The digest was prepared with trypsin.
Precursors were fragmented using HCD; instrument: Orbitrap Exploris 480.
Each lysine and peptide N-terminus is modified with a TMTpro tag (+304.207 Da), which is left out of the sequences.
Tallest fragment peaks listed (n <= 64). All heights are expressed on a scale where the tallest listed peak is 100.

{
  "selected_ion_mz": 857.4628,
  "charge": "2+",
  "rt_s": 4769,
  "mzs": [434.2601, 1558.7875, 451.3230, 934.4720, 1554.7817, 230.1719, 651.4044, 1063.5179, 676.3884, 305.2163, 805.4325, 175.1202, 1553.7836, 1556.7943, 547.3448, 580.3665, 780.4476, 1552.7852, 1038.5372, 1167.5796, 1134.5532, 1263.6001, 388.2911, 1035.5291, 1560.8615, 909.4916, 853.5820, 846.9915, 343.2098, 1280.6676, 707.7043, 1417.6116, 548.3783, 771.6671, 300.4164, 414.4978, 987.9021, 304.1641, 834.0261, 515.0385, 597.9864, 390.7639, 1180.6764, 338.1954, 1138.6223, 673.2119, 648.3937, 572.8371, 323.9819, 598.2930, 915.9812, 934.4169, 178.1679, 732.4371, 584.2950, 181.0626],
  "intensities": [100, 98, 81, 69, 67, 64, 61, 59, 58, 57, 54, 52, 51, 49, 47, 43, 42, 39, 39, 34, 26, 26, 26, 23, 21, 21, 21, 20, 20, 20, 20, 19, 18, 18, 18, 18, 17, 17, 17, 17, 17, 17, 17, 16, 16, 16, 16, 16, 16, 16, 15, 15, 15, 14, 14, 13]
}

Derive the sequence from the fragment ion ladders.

Neutral precursor mass: 1712.911 Da, from m/z 857.4628 at charge 2+.

We read the y series from the C-terminus, starting from water plus a proton (19.018):
y1 451.3230: +432.3052 = K(+304.21)
y2 580.3665: +129.0435 = E
y3 651.4044: +71.0379 = A
y4 780.4476: +129.0432 = E
y5 909.4916: +129.0440 = E
y6 1038.5372: +129.0456 = E
y7 1167.5796: +129.0424 = E
y8 1280.6676: +113.0880 = L/I
Gap from the last y ion to MH+: 433.25 = E with the terminal +304.21

b series, N-terminal end first, starting from the mass of a proton (1.007):
b1 434.2601: +433.2528 = E with the terminal +304.21
b2 547.3448: +113.0847 = L/I
b3 676.3884: +129.0436 = E
b4 805.4325: +129.0441 = E
b5 934.4720: +129.0395 = E
b6 1063.5179: +129.0459 = E
b7 1134.5532: +71.0353 = A
b8 1263.6001: +129.0469 = E
Step from the final b ion to the whole peptide (MH+ - H2O): 432.31 = K(+304.21)

Assigned peptide ELEEEEAEK, theoretical mass 1712.897 Da. Telling L from I takes more than these masses.

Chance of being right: 99%
Peak identities: 434.2601 is b1; 451.3230 is y1; 934.4720 is b5; 651.4044 is y3; 1063.5179 is b6; 676.3884 is b3; 305.2163 is cleaved tag; 805.4325 is b4; 547.3448 is b2; 580.3665 is y2; 780.4476 is y4; 1038.5372 is y6; 1167.5796 is y7; 1134.5532 is b7; 1263.6001 is b8; 1035.5291 is a6; 909.4916 is y5; 1280.6676 is y8; 648.3937 is a3; 584.2950 is y7++